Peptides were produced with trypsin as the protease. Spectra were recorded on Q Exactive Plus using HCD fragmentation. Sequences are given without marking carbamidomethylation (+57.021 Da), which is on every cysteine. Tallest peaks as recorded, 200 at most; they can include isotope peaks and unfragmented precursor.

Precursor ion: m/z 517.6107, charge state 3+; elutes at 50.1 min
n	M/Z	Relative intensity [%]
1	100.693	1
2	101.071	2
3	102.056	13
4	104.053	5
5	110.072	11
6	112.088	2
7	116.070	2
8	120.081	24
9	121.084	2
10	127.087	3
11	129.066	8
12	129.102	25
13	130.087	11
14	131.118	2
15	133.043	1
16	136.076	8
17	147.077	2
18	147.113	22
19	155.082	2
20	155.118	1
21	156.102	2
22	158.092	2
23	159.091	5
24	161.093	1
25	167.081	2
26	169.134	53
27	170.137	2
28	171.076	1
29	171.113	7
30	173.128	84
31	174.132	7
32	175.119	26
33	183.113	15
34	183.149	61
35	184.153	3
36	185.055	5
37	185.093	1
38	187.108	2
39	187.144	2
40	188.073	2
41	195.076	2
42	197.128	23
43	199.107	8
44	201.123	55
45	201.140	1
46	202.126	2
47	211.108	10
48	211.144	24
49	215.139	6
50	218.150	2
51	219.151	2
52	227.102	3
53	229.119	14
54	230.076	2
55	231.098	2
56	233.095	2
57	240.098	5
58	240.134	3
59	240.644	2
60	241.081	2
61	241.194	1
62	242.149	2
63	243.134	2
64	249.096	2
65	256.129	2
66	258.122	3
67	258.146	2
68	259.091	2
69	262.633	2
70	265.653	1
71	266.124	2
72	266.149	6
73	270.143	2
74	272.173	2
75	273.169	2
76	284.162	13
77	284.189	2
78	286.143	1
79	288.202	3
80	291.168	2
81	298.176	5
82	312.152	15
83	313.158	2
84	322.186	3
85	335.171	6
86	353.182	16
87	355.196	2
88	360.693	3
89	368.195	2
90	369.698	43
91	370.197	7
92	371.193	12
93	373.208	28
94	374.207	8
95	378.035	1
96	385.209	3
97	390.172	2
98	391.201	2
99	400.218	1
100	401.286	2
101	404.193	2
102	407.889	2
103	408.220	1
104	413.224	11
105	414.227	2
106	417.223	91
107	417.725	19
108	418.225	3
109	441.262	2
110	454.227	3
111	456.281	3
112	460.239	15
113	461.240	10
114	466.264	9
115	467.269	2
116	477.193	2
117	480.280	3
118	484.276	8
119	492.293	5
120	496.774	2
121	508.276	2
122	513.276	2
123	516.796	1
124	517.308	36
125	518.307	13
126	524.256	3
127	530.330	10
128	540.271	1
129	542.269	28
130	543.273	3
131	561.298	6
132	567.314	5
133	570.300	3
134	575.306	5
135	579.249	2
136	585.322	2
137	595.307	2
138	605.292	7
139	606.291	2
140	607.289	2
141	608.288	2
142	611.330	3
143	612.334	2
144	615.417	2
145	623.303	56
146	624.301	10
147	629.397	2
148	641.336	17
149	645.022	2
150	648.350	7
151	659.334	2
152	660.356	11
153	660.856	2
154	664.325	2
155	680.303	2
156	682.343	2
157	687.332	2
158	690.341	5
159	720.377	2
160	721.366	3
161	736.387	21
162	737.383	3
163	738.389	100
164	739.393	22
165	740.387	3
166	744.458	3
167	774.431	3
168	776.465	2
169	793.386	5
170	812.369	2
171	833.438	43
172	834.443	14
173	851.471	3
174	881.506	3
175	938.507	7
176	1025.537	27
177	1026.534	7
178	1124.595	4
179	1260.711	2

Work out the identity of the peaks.
102.056: a1; 110.072: immonium H; 112.088: immonium R-NH3; 158.092: y1-NH3; 175.119: y1; 201.123: a2; 202.126: a2 13C; 211.108: b2-H2O; 229.119: b2; 262.633: y4-H2O 2+; 266.149: int. PVS-H2O; 284.162: int. PVS; 312.152: b3-H2O; 313.158: b3-H2O 13C; 360.693: y6-H2O 2+; 369.698: y6 2+; 370.197: y6 2+ 13C; 371.193: int. PVSS; 385.209: int. TPVS; 407.889: y11 3+; 408.220: y11 3+ 13C; 413.224: y3; 414.227: y3 13C; 484.276: int. PVSSI; 508.276: b5-H2O; 513.276: y9 2+; 524.256: y4-H2O; 542.269: y4; 543.273: y4 13C; 595.307: b6-H2O; 611.330: y11 2+; 641.336: y5; 682.343: b7-H2O; 720.377: y6-H2O; 721.366: y6-NH3; 738.389: y6; 739.393: y6 13C; 851.471: y7; 938.507: y8; 1025.537: y9; 1026.534: y9 13C; 1124.595: y10

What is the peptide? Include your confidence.
  EVTPVSSIPVETHR | 0.99
Probable co-eluting peptide: SLPIYSPEK (2+, m/z 517.28): 147.113: y1; 298.176: b3; 373.208: y3; 460.239: y4; 623.303: y5; 736.387: y6; 833.438: y7